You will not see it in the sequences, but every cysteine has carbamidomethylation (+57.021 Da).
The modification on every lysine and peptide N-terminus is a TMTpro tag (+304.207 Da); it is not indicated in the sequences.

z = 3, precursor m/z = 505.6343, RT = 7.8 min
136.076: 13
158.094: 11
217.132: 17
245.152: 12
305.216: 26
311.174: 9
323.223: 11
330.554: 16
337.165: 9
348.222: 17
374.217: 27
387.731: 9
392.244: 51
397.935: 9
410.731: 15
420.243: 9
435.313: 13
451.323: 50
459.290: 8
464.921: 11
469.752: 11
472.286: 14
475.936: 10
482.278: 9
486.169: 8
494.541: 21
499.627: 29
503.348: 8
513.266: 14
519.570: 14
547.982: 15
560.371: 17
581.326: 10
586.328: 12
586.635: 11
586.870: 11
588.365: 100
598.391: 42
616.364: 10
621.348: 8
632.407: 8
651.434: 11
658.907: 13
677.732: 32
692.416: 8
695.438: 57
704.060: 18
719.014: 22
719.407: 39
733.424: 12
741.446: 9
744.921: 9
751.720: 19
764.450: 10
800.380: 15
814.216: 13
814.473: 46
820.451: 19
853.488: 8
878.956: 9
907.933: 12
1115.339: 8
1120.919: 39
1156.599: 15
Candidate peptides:
#1 SPVMTPFK [confident, 99%]
PTMs: only the fixed ones
Cleavages seen: 6 of 7
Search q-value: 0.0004
Precursor neutral mass: 1513.881 Da
Order not shown by the fragments: P2-V3
Assigned peaks: 348.222 [y3++], 392.244 [b1+], 451.323 [y1+], 499.627 [precursor-H2O+++], 560.371 [a3+], 588.365 [b3+], 598.391 [y2+], 695.438 [y3+], 719.407 [b4+], 820.451 [b5+]

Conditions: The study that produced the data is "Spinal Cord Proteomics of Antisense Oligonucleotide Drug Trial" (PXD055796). The biological source of the sample is Homo sapiens. The digesting enzyme was trypsin. MS2 spectra: HCD, acquired on Orbitrap Astral.